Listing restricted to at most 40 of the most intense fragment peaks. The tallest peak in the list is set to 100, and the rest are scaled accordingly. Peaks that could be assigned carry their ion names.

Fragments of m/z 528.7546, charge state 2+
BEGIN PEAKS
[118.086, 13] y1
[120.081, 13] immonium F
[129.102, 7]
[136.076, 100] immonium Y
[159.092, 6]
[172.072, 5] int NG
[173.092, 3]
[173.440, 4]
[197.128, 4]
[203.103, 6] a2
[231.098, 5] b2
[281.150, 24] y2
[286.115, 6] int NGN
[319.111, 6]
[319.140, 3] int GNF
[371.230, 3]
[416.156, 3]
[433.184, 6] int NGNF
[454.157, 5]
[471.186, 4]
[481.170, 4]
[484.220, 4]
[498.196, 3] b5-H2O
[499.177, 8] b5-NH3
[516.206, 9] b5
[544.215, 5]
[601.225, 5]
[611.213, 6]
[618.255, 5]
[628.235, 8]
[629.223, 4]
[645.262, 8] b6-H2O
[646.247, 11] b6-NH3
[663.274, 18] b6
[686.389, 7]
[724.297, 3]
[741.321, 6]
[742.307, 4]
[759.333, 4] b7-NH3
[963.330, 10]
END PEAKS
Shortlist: {"TENGNFLYV": "99%"}
Precursor mass error: +2.1 ppm; Intensity explained: 67%; Bonds covered: 5 of 8; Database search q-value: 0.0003; From protein: BLOC-3 complex member HPS1 (HPS1, Q92902); Position in protein: 74-82; Order taken from the database: T1-E2, N3-N5

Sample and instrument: The origin of the sample is Homo sapiens. Cryomilled cells lysed in IGEPAL buffer; HLA-I complexes captured with W6/32 antibody, eluted with 10% acetic acid, RP-HPLC fractionated into 48 fractions concatenated to 10; nanoLC C18 Orbitrap Fusion DDA, HCD, no enzyme. The experiment did not involve protease digestion of the sample. Measured on Orbitrap Fusion.